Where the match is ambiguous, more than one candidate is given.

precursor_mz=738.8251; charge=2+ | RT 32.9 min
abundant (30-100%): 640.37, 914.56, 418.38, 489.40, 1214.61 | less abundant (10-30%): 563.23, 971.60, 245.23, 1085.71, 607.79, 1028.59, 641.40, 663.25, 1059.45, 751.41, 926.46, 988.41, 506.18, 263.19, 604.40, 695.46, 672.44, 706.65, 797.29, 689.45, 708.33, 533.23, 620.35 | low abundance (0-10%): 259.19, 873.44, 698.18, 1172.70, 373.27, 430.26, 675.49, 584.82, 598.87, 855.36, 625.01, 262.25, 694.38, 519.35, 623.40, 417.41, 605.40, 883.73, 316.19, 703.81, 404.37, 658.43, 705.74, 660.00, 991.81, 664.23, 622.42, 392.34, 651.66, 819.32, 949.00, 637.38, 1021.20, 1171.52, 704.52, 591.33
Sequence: (+304.21)-LADM(+15.99)YGGGEED (prob. 0.99)
Elemental formula: C54[13C]7H93N14[15N]O25S
Theoretical neutral mass: 1475.6393 Da
Precursor error: -2.5 ppm
Intensity explained: 50%
Bond coverage: 9 of 10
Measured neutral mass: 1475.636 Da
Identified fragments: y2 263.19, y3 392.34, b1 418.38, b2 489.40, y5 506.18, y6 563.23, b3 604.40, b3 M+1 605.40, y7-H2O 708.33, b4 751.41, y8-H2O 855.36, y8 873.44, b5 914.56, b6 971.60, y9 988.41, b7 1028.59, y10 1059.45, b8 1085.71, b9 1214.61

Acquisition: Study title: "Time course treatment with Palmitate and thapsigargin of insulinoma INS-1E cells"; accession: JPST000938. Sample from Rattus rattus. Sample conditions: material: INS-1E insulinoma cells; strain: INS-1E. Cleaved with trypsin. Fragmentation was carried out by CID, with LTQ Orbitrap Velos as the instrument. Expect fragment mass errors of up to 0.5 m/z.